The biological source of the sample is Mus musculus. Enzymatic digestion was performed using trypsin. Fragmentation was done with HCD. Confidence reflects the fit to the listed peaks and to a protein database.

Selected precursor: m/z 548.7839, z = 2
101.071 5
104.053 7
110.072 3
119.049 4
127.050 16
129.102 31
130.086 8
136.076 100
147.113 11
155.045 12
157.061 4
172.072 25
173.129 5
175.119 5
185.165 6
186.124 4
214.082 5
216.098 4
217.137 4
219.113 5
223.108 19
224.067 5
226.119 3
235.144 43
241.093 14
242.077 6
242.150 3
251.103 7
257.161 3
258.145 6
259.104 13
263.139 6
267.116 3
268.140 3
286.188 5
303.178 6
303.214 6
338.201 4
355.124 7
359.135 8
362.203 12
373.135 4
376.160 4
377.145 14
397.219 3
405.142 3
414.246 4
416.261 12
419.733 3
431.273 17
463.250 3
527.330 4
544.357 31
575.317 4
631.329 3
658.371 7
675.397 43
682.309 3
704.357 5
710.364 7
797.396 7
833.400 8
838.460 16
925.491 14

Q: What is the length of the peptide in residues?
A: It contains 9 residues.

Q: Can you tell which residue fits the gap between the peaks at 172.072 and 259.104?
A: The gap amounts to 87.032; the matching residue is serine (S) at residue mass 87.032.

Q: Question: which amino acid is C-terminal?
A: Lysine, written K.

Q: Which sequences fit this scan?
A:
1. GNSYMIQRK (confidence 0.99)

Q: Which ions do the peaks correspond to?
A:
  147.113 y1
  303.214 y2
  431.273 y3
  544.357 y4
  675.397 y5
  338.201 y5(2+)
  838.460 y6
  419.733 y6(2+)
  925.491 y7
  463.250 y7(2+)
  172.072 b2
  259.104 b3
  129.102 y1-H2O
  130.086 y1-NH3
  286.188 y2-NH3
  414.246 y3-NH3
  527.330 y4-NH3
  658.371 y5-NH3
  155.045 b2-NH3
  241.093 b3-H2O
  242.077 b3-NH3
  405.142 b4-NH3
  223.108 int. SY-CO
  242.150 int. IQ
  251.103 int. SY
  101.071 imm Q
  104.053 imm M
  136.076 imm Y